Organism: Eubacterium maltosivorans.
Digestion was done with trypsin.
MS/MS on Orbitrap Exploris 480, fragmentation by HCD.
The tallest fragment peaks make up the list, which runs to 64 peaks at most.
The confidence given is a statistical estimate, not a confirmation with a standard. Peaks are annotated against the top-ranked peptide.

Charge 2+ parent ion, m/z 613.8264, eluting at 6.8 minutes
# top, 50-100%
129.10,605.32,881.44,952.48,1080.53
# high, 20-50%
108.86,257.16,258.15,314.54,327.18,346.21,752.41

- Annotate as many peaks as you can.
  346.21 → y3
327.18 → b6++
752.41 → b7
881.44 → b8
952.48 → b9
1080.53 → b10
129.10 → y1-H2O
257.16 → y2-H2O
258.15 → y2-NH3
605.32 → p-NH3++

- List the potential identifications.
  GRPDNIVEAQK
Posterior probability: 0.99